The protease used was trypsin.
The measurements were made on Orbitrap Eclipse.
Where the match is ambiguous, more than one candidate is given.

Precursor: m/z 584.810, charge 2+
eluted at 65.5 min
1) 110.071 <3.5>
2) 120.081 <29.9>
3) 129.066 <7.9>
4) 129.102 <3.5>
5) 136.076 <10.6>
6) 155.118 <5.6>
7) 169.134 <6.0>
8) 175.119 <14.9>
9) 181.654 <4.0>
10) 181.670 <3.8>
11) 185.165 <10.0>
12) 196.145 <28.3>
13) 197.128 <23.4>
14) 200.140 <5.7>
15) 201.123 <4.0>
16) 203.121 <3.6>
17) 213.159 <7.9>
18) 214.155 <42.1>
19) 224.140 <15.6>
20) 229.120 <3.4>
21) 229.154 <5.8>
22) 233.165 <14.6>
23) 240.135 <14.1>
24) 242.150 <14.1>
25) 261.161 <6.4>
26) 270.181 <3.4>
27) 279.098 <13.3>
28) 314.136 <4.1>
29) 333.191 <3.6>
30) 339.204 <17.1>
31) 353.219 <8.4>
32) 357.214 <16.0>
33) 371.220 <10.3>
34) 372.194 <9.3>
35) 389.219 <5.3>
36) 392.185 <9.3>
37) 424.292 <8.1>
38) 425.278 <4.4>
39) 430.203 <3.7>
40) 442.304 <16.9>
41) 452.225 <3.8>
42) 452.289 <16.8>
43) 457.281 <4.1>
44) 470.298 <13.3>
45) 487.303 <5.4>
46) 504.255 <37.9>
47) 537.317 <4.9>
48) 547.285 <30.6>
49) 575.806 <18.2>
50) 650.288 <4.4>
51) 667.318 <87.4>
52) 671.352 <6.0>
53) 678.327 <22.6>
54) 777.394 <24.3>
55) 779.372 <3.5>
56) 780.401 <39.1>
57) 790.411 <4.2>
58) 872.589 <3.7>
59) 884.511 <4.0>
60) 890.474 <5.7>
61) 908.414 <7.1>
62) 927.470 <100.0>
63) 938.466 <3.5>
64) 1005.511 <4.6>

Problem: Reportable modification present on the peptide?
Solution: No, none to report.

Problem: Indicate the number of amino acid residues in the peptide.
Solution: The peptide has 10 residues.

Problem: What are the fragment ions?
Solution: y8 927.470; y6 667.318; a2 214.155; y7 780.401; y5 504.255; imm(F) 120.081; prec-H2O++ 575.806; b2-H2O 224.140; y1 175.119; internal IF-CO 233.165; b2 242.150; imm(Y) 136.076; b3-NH3 372.194; internal IF 261.161; b3 389.219; y6-NH3 650.288; y4-NH3 430.203; y3 333.191

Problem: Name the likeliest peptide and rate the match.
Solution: QIFIYGNSAR, 99%